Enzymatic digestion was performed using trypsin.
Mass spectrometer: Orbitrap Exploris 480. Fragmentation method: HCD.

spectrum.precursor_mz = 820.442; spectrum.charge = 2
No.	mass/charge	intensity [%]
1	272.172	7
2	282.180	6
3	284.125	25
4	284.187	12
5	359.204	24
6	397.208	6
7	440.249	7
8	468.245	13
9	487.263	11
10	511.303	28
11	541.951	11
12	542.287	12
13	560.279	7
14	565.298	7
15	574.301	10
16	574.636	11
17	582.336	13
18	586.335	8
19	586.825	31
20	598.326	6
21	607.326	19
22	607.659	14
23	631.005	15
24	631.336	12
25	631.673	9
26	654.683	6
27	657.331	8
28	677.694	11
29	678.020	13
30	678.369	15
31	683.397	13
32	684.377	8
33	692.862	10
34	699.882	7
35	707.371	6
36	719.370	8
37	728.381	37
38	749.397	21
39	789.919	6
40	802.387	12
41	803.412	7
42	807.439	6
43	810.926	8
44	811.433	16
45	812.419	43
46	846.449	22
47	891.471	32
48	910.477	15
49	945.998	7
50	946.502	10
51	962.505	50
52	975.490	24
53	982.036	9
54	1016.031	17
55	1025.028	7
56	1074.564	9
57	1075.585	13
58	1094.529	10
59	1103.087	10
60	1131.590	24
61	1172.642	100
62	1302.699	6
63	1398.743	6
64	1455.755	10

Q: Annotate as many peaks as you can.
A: y3 at 359.204, y4 at 487.263, y5 at 586.335, y6 at 749.397, y8 at 891.471, y9 at 962.505, y10 at 1075.585, y11 at 1172.642, y11²⁺ at 586.825, y13 at 1398.743, y13²⁺ at 699.882, y14 at 1455.755, y14²⁺ at 728.381, b5 at 468.245, b6 at 565.298, y7-NH3 at 803.412, y14-H2O²⁺ at 719.370, a5 at 440.249, p-H2O²⁺ at 811.433, internal PIA at 282.180, internal GPE at 284.125, internal LGPE at 397.208

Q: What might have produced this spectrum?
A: ALGPEPIAAAYVQPSR
Estimated confidence: 99%

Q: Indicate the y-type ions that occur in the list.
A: y3, y4, y5, y6, y8, y9, y10, y11, y13 and y14.

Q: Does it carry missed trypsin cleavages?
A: None.